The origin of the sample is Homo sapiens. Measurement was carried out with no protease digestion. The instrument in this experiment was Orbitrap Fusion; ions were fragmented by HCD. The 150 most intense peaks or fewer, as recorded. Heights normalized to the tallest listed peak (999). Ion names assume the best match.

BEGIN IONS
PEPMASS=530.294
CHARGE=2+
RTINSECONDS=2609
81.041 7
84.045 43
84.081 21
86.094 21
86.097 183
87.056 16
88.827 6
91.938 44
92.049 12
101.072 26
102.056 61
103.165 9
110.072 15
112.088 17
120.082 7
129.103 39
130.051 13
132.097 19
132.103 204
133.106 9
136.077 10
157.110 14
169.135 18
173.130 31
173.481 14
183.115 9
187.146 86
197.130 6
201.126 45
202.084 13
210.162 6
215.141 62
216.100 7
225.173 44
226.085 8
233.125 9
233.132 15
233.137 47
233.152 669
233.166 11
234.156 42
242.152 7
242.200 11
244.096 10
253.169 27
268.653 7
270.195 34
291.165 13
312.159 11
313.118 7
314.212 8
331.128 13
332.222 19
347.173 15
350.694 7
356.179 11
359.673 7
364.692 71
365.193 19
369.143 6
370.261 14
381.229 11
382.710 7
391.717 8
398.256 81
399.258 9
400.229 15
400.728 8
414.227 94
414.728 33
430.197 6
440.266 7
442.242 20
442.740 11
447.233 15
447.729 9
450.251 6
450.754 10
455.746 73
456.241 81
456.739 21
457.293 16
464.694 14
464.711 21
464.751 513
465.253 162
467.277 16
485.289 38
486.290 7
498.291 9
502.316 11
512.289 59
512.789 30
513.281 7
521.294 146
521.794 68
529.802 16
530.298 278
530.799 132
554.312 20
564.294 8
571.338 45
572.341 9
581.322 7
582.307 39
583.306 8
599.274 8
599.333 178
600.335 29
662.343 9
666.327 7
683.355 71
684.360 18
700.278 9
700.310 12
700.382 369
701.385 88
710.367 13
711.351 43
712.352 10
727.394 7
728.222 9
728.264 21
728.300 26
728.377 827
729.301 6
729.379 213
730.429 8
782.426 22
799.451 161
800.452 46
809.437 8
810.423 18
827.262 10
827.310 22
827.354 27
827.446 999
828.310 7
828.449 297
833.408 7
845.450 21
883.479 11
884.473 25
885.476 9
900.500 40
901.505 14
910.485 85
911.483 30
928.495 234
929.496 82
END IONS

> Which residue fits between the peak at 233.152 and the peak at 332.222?
The gap amounts to 99.070; the matching residue is valine (V) at residue mass 99.068.

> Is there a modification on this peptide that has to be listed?
Modifications to report: none.

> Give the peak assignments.
  132.103 y_1+
  233.152 y_2+
  332.222 y_3+
  662.343 y_6+
  270.195 b_2+
  398.256 b_3+
  485.289 b_4+
  599.333 b_5+
  728.377 b_6+
  364.692 b_6++
  827.446 b_7+
  414.227 b_7++
  928.495 b_8+
  464.751 b_8++
  215.141 y_2-H2O+
  314.212 y_3-H2O+
  253.169 b_2-NH3+
  381.229 b_3-NH3+
  467.277 b_4-H2O+
  581.322 b_5-H2O+
  582.307 b_5-NH3+
  291.165 b_5-H2O++
  710.367 b_6-H2O+
  711.351 b_6-NH3+
  356.179 b_6-NH3++
  809.437 b_7-H2O+
  810.423 b_7-NH3+
  910.485 b_8-H2O+
  455.746 b_8-H2O++
  456.241 b_8-NH3++
  242.200 a_2+
  370.261 a_3+
  457.293 a_4+
  571.338 a_5+
  700.382 a_6+
  799.451 a_7+
  900.500 a_8+
  521.294 precursor-H2O++
  530.298 precursor++
  173.130 VT-CO internal
  183.115 VT-H2O internal
  201.126 VT internal
  202.084 SN internal
  216.100 QS internal
  226.085 NE-H2O internal
  242.152 LQ internal
  244.096 NE internal
  313.118 SNE-H2O internal
  331.128 SNE internal
  430.197 SNEV internal
  84.045 imm(E-H2O)
  86.097 imm(L/I)
  87.056 imm(N)
  101.072 imm(Q)
  102.056 imm(E)
  112.088 imm(R-NH3)
  133.106 y_1+ iso1
  234.156 y_2+ iso1
  365.193 b_6++ iso1
  399.258 b_3+ iso1
  414.728 b_7++ iso1
  456.739 b_8-NH3++ iso1
  465.253 b_8++ iso1
  486.290 b_4+ iso1
  521.794 precursor-H2O++ iso1
  530.799 precursor++ iso1
  572.341 a_5+ iso1
  583.306 b_5-NH3+ iso1
  600.335 b_5+ iso1
  701.385 a_6+ iso1
  712.352 b_6-NH3+ iso1
  729.379 b_6+ iso1
  800.452 a_7+ iso1
  828.449 b_7+ iso1
  901.505 a_8+ iso1
  911.483 b_8-H2O+ iso1
  929.496 b_8+ iso1

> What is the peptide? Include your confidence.
RLQSNEVTL - secure

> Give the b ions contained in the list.
b2, b3, b4, b5, b6, b7 and b8.